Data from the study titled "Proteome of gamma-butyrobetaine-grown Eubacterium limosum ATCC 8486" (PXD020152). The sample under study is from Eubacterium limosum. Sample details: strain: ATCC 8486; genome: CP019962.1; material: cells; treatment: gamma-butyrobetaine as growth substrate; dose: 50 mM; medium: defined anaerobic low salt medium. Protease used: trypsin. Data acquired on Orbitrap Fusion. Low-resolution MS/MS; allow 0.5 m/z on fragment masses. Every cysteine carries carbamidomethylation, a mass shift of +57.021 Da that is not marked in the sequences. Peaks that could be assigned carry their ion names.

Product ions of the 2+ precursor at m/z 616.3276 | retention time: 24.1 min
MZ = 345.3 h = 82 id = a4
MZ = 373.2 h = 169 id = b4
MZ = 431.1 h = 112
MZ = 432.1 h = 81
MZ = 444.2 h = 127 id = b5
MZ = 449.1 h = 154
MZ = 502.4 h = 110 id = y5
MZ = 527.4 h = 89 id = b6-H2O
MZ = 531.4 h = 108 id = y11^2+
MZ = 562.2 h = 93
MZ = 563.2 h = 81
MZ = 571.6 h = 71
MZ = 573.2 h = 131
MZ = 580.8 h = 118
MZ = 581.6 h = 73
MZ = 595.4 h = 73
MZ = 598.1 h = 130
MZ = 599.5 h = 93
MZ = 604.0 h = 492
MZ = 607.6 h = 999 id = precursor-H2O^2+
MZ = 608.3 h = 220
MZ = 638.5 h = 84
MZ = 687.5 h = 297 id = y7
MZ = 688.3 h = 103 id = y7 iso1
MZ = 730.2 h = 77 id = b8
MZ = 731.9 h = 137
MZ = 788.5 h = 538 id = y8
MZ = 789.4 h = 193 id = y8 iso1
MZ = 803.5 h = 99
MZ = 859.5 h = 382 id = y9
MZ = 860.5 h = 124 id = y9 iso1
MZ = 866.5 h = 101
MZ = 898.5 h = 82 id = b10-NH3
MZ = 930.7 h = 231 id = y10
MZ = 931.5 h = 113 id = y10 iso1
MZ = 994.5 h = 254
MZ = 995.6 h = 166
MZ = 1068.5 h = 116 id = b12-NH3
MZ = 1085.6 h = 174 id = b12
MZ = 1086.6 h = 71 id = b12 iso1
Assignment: LGMAATNAANAVK (99%)
PTMs: none | Elemental formula: C51H90N16O17S | Monoisotopic mass: 1230.6391 Da | Mass error: +1.3 ppm | Share of listed intensity explained: 60% | Order taken from the database: L1-G2, N7-A8, A9-V12